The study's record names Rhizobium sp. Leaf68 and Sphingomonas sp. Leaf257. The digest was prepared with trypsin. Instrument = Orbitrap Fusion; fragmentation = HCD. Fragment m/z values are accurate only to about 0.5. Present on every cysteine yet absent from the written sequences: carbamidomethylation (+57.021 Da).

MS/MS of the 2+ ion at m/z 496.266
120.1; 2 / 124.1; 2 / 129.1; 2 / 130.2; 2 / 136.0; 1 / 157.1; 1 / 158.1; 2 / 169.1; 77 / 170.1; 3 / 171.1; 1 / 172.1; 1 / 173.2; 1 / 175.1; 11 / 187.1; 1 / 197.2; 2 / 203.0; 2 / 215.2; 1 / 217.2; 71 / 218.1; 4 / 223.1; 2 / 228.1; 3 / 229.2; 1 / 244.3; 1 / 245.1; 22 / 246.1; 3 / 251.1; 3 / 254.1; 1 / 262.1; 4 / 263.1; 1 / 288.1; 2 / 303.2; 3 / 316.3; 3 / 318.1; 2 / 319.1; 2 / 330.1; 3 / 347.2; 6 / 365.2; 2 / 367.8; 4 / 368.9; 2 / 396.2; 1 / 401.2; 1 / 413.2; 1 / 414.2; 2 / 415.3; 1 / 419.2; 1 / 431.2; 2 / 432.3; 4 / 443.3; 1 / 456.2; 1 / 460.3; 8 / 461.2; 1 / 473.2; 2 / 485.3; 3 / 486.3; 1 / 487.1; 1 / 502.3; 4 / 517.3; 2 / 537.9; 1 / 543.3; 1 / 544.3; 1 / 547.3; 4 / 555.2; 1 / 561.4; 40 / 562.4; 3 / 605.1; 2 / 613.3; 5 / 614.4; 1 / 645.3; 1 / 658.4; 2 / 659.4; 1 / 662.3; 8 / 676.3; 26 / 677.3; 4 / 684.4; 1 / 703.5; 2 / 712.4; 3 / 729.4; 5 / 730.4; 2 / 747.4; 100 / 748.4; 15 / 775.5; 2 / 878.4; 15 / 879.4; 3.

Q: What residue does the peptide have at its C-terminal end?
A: R, arginine.

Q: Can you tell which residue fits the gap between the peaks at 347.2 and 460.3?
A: Observed difference: 113.1. Matching residue: leucine or isoleucine (L/I). Residue mass: 113.1.

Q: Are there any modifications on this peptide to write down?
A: No, there is none to report.

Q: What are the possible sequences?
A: LMADTLTAR [very strong, 99%]

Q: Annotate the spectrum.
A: 158.1: y1-NH3 | 175.1: y1 | 217.2: a2 | 245.1: b2 | 316.3: b3 | 347.2: y3 | 431.2: b4 | 460.3: y4 | 461.2: y4 isotope | 561.4: y5 | 562.4: y5 isotope | 676.3: y6 | 677.3: y6 isotope | 729.4: y7-H2O | 747.4: y7 | 748.4: y7 isotope | 878.4: y8 | 879.4: y8 isotope

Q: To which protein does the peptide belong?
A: ABC transporter (NS319_07925, A0A147HZH5, Sphingomonas sanguinis), residues 99 to 107; the same sequence is also encoded elsewhere (other genes: 5).